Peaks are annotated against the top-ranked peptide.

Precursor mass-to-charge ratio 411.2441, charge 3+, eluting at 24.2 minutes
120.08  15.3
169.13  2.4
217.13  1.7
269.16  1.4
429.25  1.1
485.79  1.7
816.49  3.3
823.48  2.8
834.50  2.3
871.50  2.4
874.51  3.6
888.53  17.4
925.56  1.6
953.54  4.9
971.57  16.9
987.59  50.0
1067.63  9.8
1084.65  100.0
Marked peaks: y2 +HL = 269.16, y7 = 888.53, y8 +V = 987.59, y9 +P = 1084.65, y7-NH3 = 871.50, y8-NH3++ = 485.79, y9-NH3 = 1067.63, a2 = 217.13
Match: FPVGRIHRHL (very likely, 90%)
Mods: none
Theoretical neutral mass: 1230.7098 Da
Error: +0.5 ppm
Intensity explained: 77%
Measured neutral mass: 1230.710 Da
Order not shown by the fragments: G4-R8, H9-L10

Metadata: Sample species: Homo sapiens. Cryomilled cell lysis, HLA-I immunoaffinity purification with W6/32, acid elution, RP-HPLC fractionation pooled into 9 pools, iRT peptides spiked; DDA LC-MS/MS on Q Exactive Plus. Sample conditions: strain: C1R.B*07:02; material: B-lymphoblastoid cells; genotype: transfected with HLA-B*07:02; treatment: uninfected; extract: HLA class I peptides immunopurified with W6/32 antibody; fraction: pool 5. Enzyme field: none; sample not digested.